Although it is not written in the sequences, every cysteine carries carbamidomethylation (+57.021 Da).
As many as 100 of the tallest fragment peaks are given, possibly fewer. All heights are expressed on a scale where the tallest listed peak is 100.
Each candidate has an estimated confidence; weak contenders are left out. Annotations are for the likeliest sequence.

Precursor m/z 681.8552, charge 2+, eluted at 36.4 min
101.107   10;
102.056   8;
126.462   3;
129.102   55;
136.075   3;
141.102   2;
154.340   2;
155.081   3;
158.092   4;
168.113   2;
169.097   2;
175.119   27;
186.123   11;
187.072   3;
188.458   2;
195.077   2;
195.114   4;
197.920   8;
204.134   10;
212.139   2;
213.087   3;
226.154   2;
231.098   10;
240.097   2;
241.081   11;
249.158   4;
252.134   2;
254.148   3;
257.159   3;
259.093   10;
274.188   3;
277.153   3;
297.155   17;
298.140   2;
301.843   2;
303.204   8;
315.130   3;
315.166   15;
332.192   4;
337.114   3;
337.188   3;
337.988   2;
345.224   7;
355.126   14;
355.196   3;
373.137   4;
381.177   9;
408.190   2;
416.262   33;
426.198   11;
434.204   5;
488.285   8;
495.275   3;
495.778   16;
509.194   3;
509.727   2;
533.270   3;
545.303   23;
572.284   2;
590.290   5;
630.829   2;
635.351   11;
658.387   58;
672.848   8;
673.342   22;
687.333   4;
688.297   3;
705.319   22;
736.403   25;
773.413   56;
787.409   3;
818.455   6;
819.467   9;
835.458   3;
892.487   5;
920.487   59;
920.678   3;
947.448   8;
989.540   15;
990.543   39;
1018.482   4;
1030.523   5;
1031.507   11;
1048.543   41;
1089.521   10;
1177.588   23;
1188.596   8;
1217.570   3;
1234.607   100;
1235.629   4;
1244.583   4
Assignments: 175.119 y1 +R, 274.188 y2 +V, 345.224 y3 +A, 416.262 y4 +A, 545.303 y5 +E, 658.387 y6 +I, 773.413 y7 +D, 920.487 y8 +F, 1048.543 y9 +Q, 1177.588 y10 +E, 1234.607 y11 +G, 186.123 b2 +KG, 315.166 b3 +E, 590.290 b5 +QF, 705.319 b6 +D, 947.448 b8 +IE, 1018.482 b9 +A, 1089.521 b10 +A, 1188.596 b11 +V, 158.092 y1-17, 257.159 y2-17, 1030.523 y9-18, 1031.507 y9-17, 1217.570 y11-17, 168.113 b2-18, 169.097 b2-17, 297.155 b3-18, 298.140 b3-17, 426.198 b4-17, 572.284 b5-18, 688.297 b6-17, 101.107 a1, 672.848 p-18^2, 673.342 p-17^2, 187.072 internal GE, 315.130 internal GEQ, 102.056 immonium E
Interpretation: KGEQFDIEAAVR
Probability: 99%
PTMs: none
Formula: C59H95N17O20
Precursor mass error: +1.4 ppm
Share of listed intensity explained: 63%
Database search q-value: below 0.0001

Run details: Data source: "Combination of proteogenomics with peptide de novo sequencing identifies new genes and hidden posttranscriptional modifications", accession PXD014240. The sample was sourced from Sordaria macrospora. Experimental condition: strain: R19027 (wild type); genotype: wild type; genome: PRJNA391581; material: mycelium; time: 7 days; medium: BMM liquid medium; method: trypsin digestion, pH 8. The sample was digested using trypsin.